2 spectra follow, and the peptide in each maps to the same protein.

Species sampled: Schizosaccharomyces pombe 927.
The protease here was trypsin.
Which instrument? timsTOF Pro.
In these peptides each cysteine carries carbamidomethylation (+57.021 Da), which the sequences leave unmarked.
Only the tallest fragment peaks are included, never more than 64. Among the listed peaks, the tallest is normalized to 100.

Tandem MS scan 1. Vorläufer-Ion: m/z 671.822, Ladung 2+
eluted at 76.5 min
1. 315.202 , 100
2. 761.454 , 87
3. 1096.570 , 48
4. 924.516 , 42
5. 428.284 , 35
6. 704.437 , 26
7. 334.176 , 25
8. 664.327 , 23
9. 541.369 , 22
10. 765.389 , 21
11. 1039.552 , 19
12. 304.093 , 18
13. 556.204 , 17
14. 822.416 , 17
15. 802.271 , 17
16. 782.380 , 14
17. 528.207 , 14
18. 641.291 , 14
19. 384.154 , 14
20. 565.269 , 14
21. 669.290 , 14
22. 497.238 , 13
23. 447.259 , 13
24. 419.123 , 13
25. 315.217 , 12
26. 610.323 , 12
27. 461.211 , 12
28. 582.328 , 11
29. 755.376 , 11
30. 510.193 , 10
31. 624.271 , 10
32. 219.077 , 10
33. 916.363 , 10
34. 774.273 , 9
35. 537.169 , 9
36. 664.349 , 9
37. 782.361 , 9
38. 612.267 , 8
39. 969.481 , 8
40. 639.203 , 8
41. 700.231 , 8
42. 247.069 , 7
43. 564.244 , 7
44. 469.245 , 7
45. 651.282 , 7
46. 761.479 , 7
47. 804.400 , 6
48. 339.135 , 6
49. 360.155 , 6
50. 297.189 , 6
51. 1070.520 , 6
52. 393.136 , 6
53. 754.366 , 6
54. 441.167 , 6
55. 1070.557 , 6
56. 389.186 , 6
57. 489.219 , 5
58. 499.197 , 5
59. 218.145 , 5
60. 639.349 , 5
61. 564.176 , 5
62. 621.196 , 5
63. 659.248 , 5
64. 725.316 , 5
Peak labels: y3 +PAK (315.202); y4 +L (428.284); y5 +L (541.369); y6 +Y (704.437); y7 +G (761.454); y8 +Y (924.516); y9 +D (1039.552); y10 +G (1096.570); b3 +DMG (304.093); b4 +D (419.123); b6 +YG (639.203); b7 +Y (802.271); y3-H2O (297.189); b5-H2O (564.176); b6-H2O (621.196); a2 (219.077); a7 (774.273); GYL internal (334.176); YGY internal (384.154); GDYG internal (393.136); GYLL internal (447.259); YGYL internal (497.238)
Candidate: DMGDYGYLLPAK
Reliability: secure
Next best: none

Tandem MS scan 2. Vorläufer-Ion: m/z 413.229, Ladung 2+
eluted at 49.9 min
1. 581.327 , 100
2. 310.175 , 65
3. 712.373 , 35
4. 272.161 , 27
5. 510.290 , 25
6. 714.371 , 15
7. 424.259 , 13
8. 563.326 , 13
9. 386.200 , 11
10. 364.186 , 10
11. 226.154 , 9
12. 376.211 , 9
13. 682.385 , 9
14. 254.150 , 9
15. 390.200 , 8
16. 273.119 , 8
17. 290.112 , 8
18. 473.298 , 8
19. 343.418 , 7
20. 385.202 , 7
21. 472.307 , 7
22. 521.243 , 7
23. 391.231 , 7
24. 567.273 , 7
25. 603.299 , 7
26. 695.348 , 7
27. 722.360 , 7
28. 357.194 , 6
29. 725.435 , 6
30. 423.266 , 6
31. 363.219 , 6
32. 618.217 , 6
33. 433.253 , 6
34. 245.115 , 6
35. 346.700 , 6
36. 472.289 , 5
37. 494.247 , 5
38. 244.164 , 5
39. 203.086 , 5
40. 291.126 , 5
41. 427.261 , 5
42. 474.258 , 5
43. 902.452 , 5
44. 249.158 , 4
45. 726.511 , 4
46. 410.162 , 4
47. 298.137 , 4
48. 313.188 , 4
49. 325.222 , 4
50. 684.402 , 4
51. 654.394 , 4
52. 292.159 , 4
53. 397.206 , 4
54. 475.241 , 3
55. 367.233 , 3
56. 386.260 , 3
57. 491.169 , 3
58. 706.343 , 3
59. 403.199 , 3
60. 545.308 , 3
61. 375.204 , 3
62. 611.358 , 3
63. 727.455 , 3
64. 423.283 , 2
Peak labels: y2 +YK (310.175); y4 +SL (510.290); y5 +A (581.327); y6 +M (712.373); b4 (403.199); y6-NH3 (695.348); a4 (375.204); MA internal (203.086); ASL-H2O internal (254.150); ASL internal (272.161); SLY internal (364.186)
Candidate: LMASLYK
Reliability: secure
Next best: none

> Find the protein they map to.
Inactive metallocarboxypeptidase ecm14 (ecm14, O74818).

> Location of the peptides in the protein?
LMASLYK (195-201), DMGDYGYLLPAK (461-472).

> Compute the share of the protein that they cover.
4% of the sequence (19 out of 497 residues).